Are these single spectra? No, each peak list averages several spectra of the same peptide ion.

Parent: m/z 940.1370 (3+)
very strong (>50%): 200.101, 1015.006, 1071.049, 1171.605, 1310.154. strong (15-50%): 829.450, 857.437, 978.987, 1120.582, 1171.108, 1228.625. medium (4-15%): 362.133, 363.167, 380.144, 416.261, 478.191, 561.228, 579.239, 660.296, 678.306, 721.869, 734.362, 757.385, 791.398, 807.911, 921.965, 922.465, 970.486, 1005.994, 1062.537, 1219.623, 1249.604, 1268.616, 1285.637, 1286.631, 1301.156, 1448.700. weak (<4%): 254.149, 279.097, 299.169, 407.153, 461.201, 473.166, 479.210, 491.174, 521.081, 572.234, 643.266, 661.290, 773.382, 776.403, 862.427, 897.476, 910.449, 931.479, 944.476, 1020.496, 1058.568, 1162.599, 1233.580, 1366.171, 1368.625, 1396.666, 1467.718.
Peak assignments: 200.10 b2 | 279.10 YD internal | 299.17 LAN internal | 362.13 YDT-H2O internal | 363.17 b3 | 380.14 YDT internal | 407.15 QYD internal | 416.26 y3 | 478.19 b4 | 479.21 YDTV internal | 561.23 b5-H2O | 579.24 b5 | 660.30 b6-H2O | 661.29 b6-H2O isotope | 678.31 b6 | 721.87 y12++ | 757.39 y13++ | 773.38 b7-H2O | 791.40 b7 | 807.91 y14++ | 829.45 y7 | 857.44 y15++ | 862.43 b8 | 921.97 y16++ | 922.47 y16++ isotope | 944.48 y8 | 978.99 y17++ | 1005.99 y18-NH3++ | 1062.54 y19-NH3++ | 1071.05 y19++ | 1120.58 y20++ | 1162.60 y21-NH3++ | 1171.11 y21++ | 1171.61 y10 | 1219.62 y22-H2O++ | 1228.63 y22++ | 1268.62 y11-H2O | 1286.63 y11 | 1301.16 y23-H2O++ | 1310.15 y23++
Best candidate: AQYDTVLANEVTARN[+0.9840]NLDNAVEQLR
Certainty: 70%
Other possibilities: AQYDTVLANEVTARNN[+0.9840]LDNAVEQLR, probability 25%
Too few site-determining ions to place the modification firmly.
From protein: Outer membrane protein TolC (tolC, P02930) | Residues: 181-205 | Taxon: Escherichia coli

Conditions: Taxonomy: Escherichia coli. Fragmentation: HCD.